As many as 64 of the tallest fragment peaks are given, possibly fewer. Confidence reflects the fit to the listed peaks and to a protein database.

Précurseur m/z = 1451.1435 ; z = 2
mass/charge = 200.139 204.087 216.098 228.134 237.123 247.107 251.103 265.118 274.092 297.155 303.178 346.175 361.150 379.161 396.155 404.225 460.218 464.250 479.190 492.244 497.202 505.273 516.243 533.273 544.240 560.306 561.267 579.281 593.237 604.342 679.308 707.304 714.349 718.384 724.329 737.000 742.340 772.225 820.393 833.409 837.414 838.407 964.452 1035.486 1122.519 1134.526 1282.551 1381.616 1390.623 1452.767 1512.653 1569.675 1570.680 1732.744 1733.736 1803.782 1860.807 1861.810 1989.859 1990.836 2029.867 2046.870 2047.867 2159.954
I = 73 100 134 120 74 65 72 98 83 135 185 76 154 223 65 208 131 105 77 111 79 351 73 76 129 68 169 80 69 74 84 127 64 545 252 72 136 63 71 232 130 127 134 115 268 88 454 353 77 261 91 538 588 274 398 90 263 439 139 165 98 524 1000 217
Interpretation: YTNLSYIGEGAYGMVC(+57.02)SAMDNVTTQR
Reliability: 0.99
PTMs: carbamidomethylation on C16
Chemical formula: C122H189N33O43S3
Calculated monoisotopic mass: 2900.2779 Da
Precursor error: -1.9 ppm
Matched intensity: 80%
Bond coverage: 23 of 25
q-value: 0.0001
Protein match: Mitogen-activated protein kinase (MAPK3, A0A671UCI2)
Organism: Sparus aurata
Fragment assignments:
200.14,int NL-CO
216.10,int TN
228.13,int NL
237.12,a2
247.11,b2-H2O
251.10,int SY
265.12,b2
303.18,y2
361.15,b3-H2O
379.16,b3
404.23,y3
464.25,a4
492.24,b4
505.27,y4
561.27,b5-H2O
579.28,b5
604.34,y5
714.35,a6
718.38,y6
724.33,b6-H2O
742.34,b6
833.41,y7
837.41,b7-H2O
964.45,y8
1035.49,y9
1122.52,y10
1282.55,y11
1381.62,y12
1512.65,y13
1569.68,y14
1570.68,y14 M+1
1732.74,y15
1733.74,y15 M+1
1803.78,y16
1860.81,y17
1861.81,y17 M+1
1989.86,y18
2046.87,y19
2047.87,y19 M+1
2159.95,y20

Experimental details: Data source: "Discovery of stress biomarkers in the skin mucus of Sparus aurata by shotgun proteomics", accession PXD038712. Sample organism: Sparus aurata. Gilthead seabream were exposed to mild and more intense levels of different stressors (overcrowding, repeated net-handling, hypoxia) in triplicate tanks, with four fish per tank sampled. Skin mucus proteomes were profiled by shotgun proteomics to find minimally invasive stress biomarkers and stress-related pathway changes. Sample conditions: material: skin mucus; treatment: hypoxia. For digestion, trypsin was used. Data acquired on Q Exactive.